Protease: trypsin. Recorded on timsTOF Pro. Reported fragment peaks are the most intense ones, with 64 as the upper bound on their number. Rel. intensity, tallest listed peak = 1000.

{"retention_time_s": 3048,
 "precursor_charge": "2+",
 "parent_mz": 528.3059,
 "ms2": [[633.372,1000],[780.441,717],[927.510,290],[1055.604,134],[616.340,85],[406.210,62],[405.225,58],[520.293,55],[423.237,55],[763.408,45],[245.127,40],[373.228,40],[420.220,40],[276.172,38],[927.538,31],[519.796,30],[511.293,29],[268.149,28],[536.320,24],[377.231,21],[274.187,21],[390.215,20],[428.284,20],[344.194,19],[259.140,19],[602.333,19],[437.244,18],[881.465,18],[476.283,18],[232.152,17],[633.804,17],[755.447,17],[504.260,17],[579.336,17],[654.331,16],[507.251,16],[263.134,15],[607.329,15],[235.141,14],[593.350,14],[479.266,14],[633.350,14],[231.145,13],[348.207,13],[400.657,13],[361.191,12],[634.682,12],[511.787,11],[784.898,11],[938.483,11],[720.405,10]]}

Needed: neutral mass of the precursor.
Neutral mass: 1054.597 Da; formula: (m/z − 1.00728) × 2.

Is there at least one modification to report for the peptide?
Modifications to report: none.

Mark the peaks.
int. FP = 245.127, y2 = 274.187, b2 = 276.172, b3-H2O = 405.225, b3-NH3 = 406.210, y3-NH3 = 420.220, b3 = 423.237, parent-NH3++ = 519.796, b4 = 520.293, y4 = 536.320, b5-NH3 = 602.333, y5-NH3 = 616.340, y5 = 633.372, y6-NH3 = 763.408, y6 = 780.441, y7 = 927.510, parent = 1055.604

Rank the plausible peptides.
KFFPVYVR
Chance of being right: 99%

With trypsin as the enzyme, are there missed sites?
1, located after K1.